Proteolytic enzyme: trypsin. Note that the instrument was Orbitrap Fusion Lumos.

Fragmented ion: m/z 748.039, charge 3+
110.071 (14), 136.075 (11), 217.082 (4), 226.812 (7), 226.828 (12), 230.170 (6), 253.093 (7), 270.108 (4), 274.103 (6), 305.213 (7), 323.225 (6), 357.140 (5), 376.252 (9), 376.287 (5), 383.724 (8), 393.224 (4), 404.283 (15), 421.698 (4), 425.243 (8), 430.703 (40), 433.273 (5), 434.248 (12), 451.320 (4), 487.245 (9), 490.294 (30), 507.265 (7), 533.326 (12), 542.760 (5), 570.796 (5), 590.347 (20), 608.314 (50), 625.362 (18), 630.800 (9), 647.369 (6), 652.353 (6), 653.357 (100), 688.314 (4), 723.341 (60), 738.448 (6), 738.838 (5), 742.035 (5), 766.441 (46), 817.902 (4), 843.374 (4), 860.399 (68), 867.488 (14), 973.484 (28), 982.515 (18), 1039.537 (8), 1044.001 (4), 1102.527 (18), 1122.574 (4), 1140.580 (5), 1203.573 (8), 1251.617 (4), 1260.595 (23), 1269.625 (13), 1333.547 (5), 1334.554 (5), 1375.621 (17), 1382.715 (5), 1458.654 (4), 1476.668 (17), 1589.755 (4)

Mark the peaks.
393.224 is y3, 507.265 is y4, 608.314 is y5, 723.341 is y6, 860.399 is y7, 430.703 is y7²⁺, 973.484 is y8, 487.245 is y8²⁺, 1102.527 is y9, 1203.573 is y10, 1260.595 is y11, 630.800 is y11²⁺, 1375.621 is y12, 688.314 is y12²⁺, 1476.668 is y13, 738.838 is y13²⁺, 1589.755 is y14, 376.252 is b1, 433.273 is b2, 490.294 is b3, 653.357 is b4, 766.441 is b5, 867.488 is b6, 982.515 is b7, 1039.537 is b8, 1140.580 is b9, 1269.625 is b10, 1382.715 is b11, 817.902 is b13²⁺, 843.374 is y7-NH3, 421.698 is y7-H2O²⁺, 542.760 is y9-H2O²⁺, 1458.654 is y13-H2O, 1122.574 is b9-H2O, 1251.617 is b10-H2O, 625.362 is a4, 738.448 is a5, 742.035 is prec-H2O³⁺, 217.082 is internal TD, 253.093 is internal HD, 274.103 is internal TDG, 110.071 is H immonium, 136.075 is Y immonium, 305.213 is tag ion

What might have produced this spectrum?
#1 [+304.2071]-AGGYLTDGTELHDTNFAR, 0.99

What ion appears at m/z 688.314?
The peak at m/z 688.314 comes from y12²⁺, that is, the last 12 residues (DGTELHDTNFAR), charge 2+.

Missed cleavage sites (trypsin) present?
None were missed.

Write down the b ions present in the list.
b1, b2, b3, b4, b5, b6, b7, b8, b9, b10, b11 and b13.